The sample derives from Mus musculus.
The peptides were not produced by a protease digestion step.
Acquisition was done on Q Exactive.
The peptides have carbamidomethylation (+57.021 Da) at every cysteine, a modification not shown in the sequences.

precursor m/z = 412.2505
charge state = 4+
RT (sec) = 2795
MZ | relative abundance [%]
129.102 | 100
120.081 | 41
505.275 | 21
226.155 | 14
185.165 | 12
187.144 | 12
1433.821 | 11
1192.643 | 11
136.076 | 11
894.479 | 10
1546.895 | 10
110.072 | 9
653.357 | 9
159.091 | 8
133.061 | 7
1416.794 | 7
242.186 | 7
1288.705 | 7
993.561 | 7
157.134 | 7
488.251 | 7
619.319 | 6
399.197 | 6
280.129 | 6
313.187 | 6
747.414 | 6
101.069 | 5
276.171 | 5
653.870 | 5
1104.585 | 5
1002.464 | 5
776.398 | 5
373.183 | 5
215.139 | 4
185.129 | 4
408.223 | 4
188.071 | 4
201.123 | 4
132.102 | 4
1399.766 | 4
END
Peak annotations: 133.061: y(1) +N, 280.129: y(2) +F, 408.223: y(3) +K, 505.275: y(4) +P, 619.319: y(5) +N, 747.414: y(6) +K, 894.479: y(7) +F, 1192.643: y(10) +AQV, 1433.821: y(12) +KI, 1546.895: y(13) +L, 488.251: y(4)-NH3, 1104.585: y(9)-NH3, 1288.705: y(11)-NH3, 1416.794: y(12)-NH3, 185.165: a(2), 157.134: int. IA-CO, 185.129: int. IA, 226.155: int. PK, 242.186: int. LK, 276.171: int. FK, 313.187: int. IAQ, 101.069: immonium Q, 120.081: immonium F
Suggested sequence: VLKIAQVFKNPKFN (99%)
Mods: none
Formula: C79H128N20O18
Monoisotopic mass: 1644.9715 Da
Precursor error: +0.8 ppm
Bonds covered: 10 of 13
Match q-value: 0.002
Protein match: Chymotrypsinogen B (Ctrb1, Q9CR35)
Location: 100-113
Taxon: Mus musculus
Residues whose order the peaks leave open: K3-I4, A5-V7